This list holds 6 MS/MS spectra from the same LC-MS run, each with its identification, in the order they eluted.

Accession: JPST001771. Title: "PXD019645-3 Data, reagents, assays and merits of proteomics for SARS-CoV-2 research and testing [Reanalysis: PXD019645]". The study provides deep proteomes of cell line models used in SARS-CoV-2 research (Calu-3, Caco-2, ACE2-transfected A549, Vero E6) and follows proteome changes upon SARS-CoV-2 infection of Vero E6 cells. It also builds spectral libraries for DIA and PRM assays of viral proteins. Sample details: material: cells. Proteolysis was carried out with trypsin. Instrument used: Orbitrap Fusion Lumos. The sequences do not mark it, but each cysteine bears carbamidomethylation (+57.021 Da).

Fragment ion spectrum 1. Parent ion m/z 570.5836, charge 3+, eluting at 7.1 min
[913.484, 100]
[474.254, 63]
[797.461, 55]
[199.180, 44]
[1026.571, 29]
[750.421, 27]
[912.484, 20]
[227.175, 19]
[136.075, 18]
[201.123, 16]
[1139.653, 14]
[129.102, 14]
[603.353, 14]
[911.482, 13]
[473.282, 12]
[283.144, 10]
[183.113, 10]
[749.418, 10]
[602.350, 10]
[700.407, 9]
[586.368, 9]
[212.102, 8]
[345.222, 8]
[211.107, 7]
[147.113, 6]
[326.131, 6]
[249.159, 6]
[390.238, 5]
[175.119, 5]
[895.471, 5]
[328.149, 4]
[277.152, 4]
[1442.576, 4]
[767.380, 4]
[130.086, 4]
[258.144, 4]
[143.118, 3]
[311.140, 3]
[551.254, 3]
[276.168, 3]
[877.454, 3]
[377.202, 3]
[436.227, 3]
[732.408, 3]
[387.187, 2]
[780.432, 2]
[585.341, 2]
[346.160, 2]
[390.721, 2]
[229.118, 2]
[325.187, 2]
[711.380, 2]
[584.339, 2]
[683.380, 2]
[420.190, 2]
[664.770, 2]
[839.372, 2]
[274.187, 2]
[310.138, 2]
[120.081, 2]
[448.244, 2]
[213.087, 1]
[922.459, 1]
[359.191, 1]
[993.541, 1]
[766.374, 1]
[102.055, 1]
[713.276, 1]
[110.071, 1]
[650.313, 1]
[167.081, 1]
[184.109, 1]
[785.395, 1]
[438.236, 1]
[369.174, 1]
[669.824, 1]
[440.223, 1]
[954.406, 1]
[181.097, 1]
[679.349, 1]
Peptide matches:
- GLPNGMDADCKDFNR: 0.90
Calculated mass: 1708.7297 Da
Assignments:
Imm-F: 120.081
a2: 143.118
y1: 175.119
y6(2+): 420.190
y3: 436.227
y4: 551.254
y11(2+): 664.770
y5: 679.349
y12-NH3(2+): 713.276
y6: 839.372
y7: 954.406
y12: 1442.576

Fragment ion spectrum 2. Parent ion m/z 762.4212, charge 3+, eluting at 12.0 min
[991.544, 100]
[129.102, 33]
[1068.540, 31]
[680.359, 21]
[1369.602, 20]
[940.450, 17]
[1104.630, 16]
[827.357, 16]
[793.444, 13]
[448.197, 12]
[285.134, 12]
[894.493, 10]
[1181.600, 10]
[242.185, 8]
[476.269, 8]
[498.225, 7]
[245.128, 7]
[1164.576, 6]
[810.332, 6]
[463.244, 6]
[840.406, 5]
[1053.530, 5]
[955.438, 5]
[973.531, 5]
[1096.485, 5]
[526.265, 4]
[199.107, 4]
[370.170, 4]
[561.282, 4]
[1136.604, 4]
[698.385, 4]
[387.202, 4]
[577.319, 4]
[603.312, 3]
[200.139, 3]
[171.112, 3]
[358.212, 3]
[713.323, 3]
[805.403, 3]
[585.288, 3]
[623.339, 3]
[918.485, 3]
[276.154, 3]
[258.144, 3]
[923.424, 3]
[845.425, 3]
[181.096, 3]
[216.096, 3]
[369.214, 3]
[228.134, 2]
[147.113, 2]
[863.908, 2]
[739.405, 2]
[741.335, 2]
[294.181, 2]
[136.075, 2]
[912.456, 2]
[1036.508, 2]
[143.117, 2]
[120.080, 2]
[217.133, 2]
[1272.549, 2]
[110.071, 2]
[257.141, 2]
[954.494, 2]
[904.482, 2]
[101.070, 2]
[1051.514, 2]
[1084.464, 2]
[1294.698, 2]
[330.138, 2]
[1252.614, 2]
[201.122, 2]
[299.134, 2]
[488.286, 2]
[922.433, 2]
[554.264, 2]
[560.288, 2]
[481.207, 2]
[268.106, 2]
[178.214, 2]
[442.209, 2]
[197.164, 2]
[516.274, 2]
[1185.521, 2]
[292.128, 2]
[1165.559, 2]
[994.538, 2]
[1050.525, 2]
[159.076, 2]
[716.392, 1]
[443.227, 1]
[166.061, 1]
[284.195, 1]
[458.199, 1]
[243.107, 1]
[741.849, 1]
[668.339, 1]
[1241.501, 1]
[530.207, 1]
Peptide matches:
- LKPSNAQSQNILPTIGFSIEK: 0.99
Calculated mass: 2284.2427 Da
Assignments:
Imm-Q: 101.070
Imm-F: 120.080
y1-H2O: 129.102
int. IG-CO: 143.117
y1: 147.113
int. IG: 171.112
int. PT-H2O: 181.096
int. PT: 199.107
int. NI-CO: 200.139
int. SI: 201.122
int. QS: 216.096
int. NI: 228.134
b2: 242.185
int. QN: 243.107
y2-H2O: 258.144
y2: 276.154
int. GFS: 292.128
int. PSN: 299.134
int. SQN: 330.138
int. PTIG: 369.214
int. PSNA: 370.170
int. SQNI: 443.227
int. QSQN: 458.199
y4: 476.269
b10-NH3(2+): 526.265
int. PTIGFS: 603.312
y5: 623.339
y6: 680.359
b7: 739.405
y7: 793.444
y8: 894.493
b9: 954.494
y9-H2O: 973.531
y9: 991.544
b10-H2O: 1050.525
b10-NH3: 1051.514
b10: 1068.540
y10: 1104.630
b12: 1294.698

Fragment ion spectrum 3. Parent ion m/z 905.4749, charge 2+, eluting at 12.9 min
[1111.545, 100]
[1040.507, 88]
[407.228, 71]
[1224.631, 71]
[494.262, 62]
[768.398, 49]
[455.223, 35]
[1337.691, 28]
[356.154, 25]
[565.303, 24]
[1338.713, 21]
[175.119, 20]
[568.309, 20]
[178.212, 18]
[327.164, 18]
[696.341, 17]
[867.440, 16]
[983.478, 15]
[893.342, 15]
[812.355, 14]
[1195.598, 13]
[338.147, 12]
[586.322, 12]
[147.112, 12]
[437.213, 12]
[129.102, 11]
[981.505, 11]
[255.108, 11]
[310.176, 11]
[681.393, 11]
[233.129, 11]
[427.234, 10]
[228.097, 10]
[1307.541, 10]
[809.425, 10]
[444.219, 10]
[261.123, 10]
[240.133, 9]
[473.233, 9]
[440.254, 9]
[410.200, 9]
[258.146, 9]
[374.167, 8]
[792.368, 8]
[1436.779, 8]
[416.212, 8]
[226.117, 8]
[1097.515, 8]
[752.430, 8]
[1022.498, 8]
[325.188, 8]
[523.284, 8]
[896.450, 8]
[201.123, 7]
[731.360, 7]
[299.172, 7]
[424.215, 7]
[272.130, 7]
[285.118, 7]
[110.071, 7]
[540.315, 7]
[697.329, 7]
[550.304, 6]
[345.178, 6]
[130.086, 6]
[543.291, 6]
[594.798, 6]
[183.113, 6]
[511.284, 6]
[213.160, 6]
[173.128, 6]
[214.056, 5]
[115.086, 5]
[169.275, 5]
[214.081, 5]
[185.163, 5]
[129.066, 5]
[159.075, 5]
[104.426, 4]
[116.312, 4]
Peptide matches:
- GASGTVLLAGSSLMASPYK: 0.99
Calculated mass: 1808.9342 Da
Assignments:
b2: 129.066
y1-H2O: 129.102
y1-NH3: 130.086
y1: 147.112
int. AS: 159.075
int. TV-CO: 173.128
int. TV-H2O: 183.113
int. VL-CO: 185.163
int. TV: 201.123
int. VL: 213.160
int. PY-CO: 233.129
int. GTV-H2O: 240.133
b4-H2O: 255.108
int. GTV: 258.146
int. PY: 261.123
y2: 310.176
int. SGTV: 345.178
b5-H2O: 356.154
b5: 374.167
y3: 407.228
b6-H2O: 455.223
b6: 473.233
y4: 494.262
y5: 565.303
b7-H2O: 568.309
b7: 586.322
b8-H2O: 681.393
y6: 696.341
b9-H2O: 752.430
y7: 809.425
y8: 896.450
y9: 983.478
y10-H2O: 1022.498
y10: 1040.507
y11: 1111.545
y12: 1224.631
y13: 1337.691
y14: 1436.779

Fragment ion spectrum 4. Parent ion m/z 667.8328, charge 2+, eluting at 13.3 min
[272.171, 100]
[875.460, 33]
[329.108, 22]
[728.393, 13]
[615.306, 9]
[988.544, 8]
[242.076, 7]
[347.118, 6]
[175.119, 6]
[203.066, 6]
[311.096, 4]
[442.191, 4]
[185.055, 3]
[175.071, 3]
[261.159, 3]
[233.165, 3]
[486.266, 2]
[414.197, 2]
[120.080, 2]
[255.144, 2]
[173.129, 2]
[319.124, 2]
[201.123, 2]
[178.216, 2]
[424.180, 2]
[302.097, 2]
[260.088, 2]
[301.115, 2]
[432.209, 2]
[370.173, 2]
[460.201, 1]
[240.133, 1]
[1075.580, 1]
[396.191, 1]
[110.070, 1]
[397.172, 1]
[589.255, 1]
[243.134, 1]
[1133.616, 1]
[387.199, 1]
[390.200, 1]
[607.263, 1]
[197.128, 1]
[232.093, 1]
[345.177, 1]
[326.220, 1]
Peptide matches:
- DSGSIFLEVDPR: 0.99
Calculated mass: 1333.6514 Da
Assignments:
Imm-F: 120.080
int. SI-CO: 173.129
a2: 175.071
y1: 175.119
b2-H2O: 185.055
int. SI: 201.123
b2: 203.066
a3: 232.093
int. IF-CO: 233.165
b3-H2O: 242.076
int. LE: 243.134
y2-NH3: 255.144
b3: 260.088
int. IF: 261.159
y2: 272.171
a4: 319.124
b4-H2O: 329.108
int. SGSI: 345.177
b4: 347.118
y3-NH3: 370.173
y3: 387.199
int. FLE: 390.200
a5: 432.209
b5-H2O: 442.191
b5: 460.201
y4: 486.266
b6-H2O: 589.255
y5: 615.306
y6: 728.393
y7: 875.460
y8: 988.544
y9: 1075.580

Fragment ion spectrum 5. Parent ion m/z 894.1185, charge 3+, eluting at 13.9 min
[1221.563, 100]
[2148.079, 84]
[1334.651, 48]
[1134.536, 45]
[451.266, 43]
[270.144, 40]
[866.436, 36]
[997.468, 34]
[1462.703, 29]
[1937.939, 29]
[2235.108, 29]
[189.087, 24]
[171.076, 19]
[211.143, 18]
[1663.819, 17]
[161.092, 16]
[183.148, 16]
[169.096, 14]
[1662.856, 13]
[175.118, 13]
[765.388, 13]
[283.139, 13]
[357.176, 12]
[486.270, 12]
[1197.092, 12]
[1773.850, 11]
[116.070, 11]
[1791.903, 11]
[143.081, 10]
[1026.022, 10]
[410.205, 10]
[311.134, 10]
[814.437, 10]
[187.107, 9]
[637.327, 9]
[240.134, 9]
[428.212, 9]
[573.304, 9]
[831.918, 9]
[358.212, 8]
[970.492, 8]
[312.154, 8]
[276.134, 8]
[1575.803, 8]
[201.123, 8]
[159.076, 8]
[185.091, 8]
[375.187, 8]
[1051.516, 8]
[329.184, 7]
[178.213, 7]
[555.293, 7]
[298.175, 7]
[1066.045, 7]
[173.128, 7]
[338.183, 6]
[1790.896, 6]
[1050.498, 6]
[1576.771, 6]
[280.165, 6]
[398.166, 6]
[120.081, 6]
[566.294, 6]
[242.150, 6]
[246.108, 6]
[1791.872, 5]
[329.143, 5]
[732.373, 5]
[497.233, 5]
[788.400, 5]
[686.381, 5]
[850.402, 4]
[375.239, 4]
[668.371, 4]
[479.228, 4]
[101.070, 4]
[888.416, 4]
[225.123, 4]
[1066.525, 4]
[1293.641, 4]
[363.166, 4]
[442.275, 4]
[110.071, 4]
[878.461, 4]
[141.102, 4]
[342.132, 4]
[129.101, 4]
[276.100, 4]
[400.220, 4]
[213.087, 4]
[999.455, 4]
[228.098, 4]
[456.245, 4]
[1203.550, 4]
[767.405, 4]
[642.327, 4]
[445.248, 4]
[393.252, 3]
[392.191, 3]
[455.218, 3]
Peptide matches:
- STVSASPLFQSLQISHMTQADLYR: 0.99
Calculated mass: 2679.3327 Da
Assignments:
Imm-Q: 101.070
Imm-H: 110.071
Imm-F: 120.081
int. SA: 159.076
a2: 161.092
int. VS-H2O: 169.096
b2-H2O: 171.076
int. TV-CO: 173.128
y1: 175.118
int. PL-CO: 183.148
int. SP: 185.091
int. VS: 187.107
b2: 189.087
int. TV: 201.123
int. PL: 211.143
int. SAS-H2O: 228.098
int. LQ: 242.150
int. SAS: 246.108
b3-H2O: 270.144
int. FQ: 276.134
int. SPL-H2O: 280.165
int. SPL: 298.175
int. QSL: 329.184
y2: 338.183
b4-H2O: 357.176
int. PLF: 358.212
int. FQS: 363.166
b4: 375.187
b5-H2O: 428.212
y3: 451.266
int. PLFQ: 486.270
y4: 566.294
int. PLFQS: 573.304
y5: 637.327
int. PLFQSL: 686.381
y6: 765.388
y13(2+): 788.400
y14(2+): 831.918
y7: 866.436
y8: 997.468
y17(2+): 1026.022
y18-NH3(2+): 1066.045
y9: 1134.536
y21(2+): 1197.092
y10-H2O: 1203.550
y10: 1221.563
y11: 1334.651
y12: 1462.703
y13: 1575.803
y15-NH3: 1773.850
y15: 1790.896
y15 isotope: 1791.903
y16: 1937.939
y18: 2148.079
y19: 2235.108

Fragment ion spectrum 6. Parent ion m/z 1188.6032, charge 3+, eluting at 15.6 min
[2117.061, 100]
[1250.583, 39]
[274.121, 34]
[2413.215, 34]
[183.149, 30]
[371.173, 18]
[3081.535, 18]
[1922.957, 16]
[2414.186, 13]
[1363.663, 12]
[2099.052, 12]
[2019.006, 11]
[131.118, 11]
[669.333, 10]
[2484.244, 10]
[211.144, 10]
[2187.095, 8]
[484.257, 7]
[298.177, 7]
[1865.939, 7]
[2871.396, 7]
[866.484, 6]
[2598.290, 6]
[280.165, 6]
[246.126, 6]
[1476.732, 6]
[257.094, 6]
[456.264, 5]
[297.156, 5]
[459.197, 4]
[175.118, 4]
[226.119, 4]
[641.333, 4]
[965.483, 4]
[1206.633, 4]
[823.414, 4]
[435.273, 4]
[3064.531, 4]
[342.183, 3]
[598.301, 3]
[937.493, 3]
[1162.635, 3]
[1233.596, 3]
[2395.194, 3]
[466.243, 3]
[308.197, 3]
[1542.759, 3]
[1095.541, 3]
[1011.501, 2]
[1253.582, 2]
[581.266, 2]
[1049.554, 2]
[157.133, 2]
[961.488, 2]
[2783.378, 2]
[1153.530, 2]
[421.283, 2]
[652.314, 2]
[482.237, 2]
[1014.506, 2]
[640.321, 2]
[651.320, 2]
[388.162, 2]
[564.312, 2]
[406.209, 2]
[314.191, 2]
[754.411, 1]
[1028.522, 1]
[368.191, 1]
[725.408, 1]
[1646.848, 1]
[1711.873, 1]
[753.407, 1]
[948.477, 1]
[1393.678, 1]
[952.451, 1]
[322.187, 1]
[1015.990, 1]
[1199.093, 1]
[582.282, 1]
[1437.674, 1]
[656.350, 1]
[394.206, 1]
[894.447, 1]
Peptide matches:
- LCPIPISWNAPQAPPGPGPHLLPSNECVELFR: 0.99
Calculated mass: 3562.7854 Da
Assignments:
y1: 175.118
a2: 246.126
b2: 274.121
int. PIS-H2O: 280.165
int. APQ: 297.156
int. PIS: 298.177
int. PIP: 308.197
y2: 322.187
int. APQA: 368.191
b3: 371.173
int. SWN: 388.162
int. PQAP: 394.206
int. PPGPG: 406.209
int. PIPI: 421.283
y3: 435.273
a4: 456.264
int. SWNA: 459.197
b4-H2O: 466.243
b4: 484.257
y4: 564.312
int. PISWNA: 669.333
y6: 823.414
y7: 952.451
y17(2+): 961.488
y9: 1153.530
y23-NH3(2+): 1233.596
y10: 1250.583
y11: 1363.663
y12: 1476.732
y18: 2019.006
y19-NH3: 2099.052
y20: 2187.095
y22-NH3: 2395.194
y25: 2783.378